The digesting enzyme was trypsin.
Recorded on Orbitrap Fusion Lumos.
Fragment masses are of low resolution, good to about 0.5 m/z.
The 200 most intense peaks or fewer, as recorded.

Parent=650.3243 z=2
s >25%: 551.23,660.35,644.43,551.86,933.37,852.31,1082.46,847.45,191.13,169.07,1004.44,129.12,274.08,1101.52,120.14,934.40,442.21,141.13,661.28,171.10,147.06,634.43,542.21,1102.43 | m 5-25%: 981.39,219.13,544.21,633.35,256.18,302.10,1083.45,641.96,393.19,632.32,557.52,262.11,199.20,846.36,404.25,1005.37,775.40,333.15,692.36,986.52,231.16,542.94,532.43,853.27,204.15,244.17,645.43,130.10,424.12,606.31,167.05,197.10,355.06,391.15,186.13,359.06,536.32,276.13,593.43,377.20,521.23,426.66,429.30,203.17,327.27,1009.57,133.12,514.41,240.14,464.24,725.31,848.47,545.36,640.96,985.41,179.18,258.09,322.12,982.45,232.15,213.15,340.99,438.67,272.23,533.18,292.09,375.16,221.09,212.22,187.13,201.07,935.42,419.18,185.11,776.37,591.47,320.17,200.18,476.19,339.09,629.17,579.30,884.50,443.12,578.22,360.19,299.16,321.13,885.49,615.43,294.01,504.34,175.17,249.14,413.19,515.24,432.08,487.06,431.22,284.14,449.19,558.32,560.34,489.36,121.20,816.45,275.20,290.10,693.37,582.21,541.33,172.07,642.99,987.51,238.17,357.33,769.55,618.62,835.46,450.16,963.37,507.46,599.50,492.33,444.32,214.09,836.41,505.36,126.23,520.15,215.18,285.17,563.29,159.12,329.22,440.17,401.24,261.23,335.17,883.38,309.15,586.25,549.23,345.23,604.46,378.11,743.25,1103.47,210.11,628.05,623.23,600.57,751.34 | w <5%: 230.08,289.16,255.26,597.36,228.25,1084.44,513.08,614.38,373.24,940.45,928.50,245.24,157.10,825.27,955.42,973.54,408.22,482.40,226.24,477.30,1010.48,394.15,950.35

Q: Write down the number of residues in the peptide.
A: The peptide is 13 residues long.

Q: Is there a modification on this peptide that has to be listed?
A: No, none.

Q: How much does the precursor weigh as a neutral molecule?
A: That works out to 1298.634 Da: (m/z − 1.00728) × 2.

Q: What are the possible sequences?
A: VVPASADPADTEK (prob. 0.99)

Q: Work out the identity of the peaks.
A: 129.12 y1-H2O, 147.06 y1, 171.10 a2, 199.20 b2, 258.09 y2-H2O, 276.13 y2, 377.20 y3, 551.23 y11^2, 563.29 y5, 660.35 y6, 661.28 y6 iso1, 775.40 y7, 776.37 y7 iso1, 846.36 y8, 933.37 y9, 934.40 y9 iso1, 1004.44 y10, 1005.37 y10 iso1, 1101.52 y11, 1102.43 y11 iso1